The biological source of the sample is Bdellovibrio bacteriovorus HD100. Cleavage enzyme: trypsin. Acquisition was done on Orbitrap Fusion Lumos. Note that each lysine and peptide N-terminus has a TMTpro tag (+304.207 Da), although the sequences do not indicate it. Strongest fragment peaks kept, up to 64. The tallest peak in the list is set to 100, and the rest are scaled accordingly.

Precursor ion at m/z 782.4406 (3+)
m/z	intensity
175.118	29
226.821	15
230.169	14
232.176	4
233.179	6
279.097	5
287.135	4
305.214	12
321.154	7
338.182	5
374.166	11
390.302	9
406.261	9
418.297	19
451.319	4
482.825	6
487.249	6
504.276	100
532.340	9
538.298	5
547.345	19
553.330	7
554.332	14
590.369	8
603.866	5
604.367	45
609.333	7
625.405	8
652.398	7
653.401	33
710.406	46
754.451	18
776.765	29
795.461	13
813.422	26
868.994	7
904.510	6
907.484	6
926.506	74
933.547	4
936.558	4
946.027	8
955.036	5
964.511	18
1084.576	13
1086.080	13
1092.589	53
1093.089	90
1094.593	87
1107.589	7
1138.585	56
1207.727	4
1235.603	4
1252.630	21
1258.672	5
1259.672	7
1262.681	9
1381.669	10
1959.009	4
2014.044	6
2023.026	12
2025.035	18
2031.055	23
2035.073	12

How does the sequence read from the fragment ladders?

The neutral mass calculated from the precursor m/z 782.4406 and charge 3+ is 2344.300 Da.

y series, read from the C-terminus, beginning at water plus a proton (19.018):
y1 175.118: +156.100 = R
y2 338.182: +163.064 = Y
y4 538.298: +200.116 = a gap (could be L/I + S, or T + V, in either order)
y5 609.333: +71.035 = A
y7 813.422: +204.089 = a gap (could be F + G, in either order)
y8 926.506: +113.084 = L/I
y10 1138.585: +212.079 = a gap (could be D + P, in either order)
y11 1252.630: +114.045 = N
y12 1381.669: +129.039 = E
Difference between MH+ and the last y ion: 963.64 = a gap (residues unknown)

b series | from N-terminus | start H+ (1.007):
b1 418.297: +417.290 = L/I with the terminal +304.21
b2 532.340: +114.043 = N
b 1207.727: +675.387 = a gap (residues unknown)

The complement of y 1381.669 lies 432.31 from b 532.340: K(+304.21)

These steps get as far as LNKEN{212.079}L{204.089}A{200.116}YR, leaving the gaps open. L stands for leucine or isoleucine, which have the same mass.

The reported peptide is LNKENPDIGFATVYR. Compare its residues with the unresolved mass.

PD accounts for the 212.079 gap (calc. 212.080).
GF accounts for the 204.089 gap (calc. 204.090).
TV accounts for the 200.116 gap (calc. 200.116).
Peptide mass: 2344.304 Da (calculated).

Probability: 99%
What each peak is:
  175.12 y1
  305.21 intact tag
  321.15 y2-NH3
  338.18 y2
  390.30 a1
  418.30 b1
  482.83 b3++
  532.34 b2
  538.30 y4
  547.35 b4++
  604.37 b5++
  609.33 y5
  710.41 b7++
  776.77 precursor-NH3+++
  795.46 b9++
  813.42 y7
  868.99 b10++
  904.51 b11++
  907.48 y13++
  926.51 y8
  946.03 b12-H2O++
  955.04 b12++
  964.51 y14++
  1138.59 y10
  1207.73 b5
  1235.60 y11-NH3
  1252.63 y11
  1381.67 y12